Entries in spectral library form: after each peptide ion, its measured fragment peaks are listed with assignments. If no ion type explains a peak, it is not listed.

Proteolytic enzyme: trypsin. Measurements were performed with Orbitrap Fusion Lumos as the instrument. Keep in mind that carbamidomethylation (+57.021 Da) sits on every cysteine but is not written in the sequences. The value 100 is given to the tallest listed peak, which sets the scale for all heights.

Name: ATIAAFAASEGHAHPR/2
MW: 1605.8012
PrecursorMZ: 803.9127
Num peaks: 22
173.092 12 b2
175.119 18 y1
219.113 10 internal AF
268.166 61 b3-H2O
272.172 59 y2
286.176 19 b3
290.151 12 internal AAF
339.207 11 b4-H2O
357.215 22 b4
409.231 22 y3
410.240 28 b5-H2O
428.253 12 b5
480.268 20 y4
617.320 14 y5
674.350 47 y6
786.368 9 y7-NH3
890.427 51 y8
961.462 75 y9
1032.496 100 y10
1179.565 84 y11
1250.600 46 y12
1321.641 35 y13
Conf.: 99%

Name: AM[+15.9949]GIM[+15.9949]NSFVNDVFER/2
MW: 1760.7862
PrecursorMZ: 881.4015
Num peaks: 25
155.081 19 b2-CH4SO
175.118 49 y1
212.102 18 b3-CH4SO
219.079 50 b2
262.086 16 internal M[+15.9949]N
276.101 50 b3
304.163 11 y2
318.148 16 internal M[+15.9949]GI
361.190 33 a4
389.184 16 b4
451.229 39 y3
472.219 13 b5-CH4SO
550.298 61 y4
665.325 19 y5
779.367 74 y6
878.436 63 y7
1025.503 83 y8
1094.518 13 y9-H2O
1112.536 82 y9
1209.548 21 y10-NH3
1226.577 100 y10
1309.614 94 y11-CH4SO
1373.617 41 y11
1479.719 33 y13-CH4SO
1543.722 17 y13
Conf.: 99%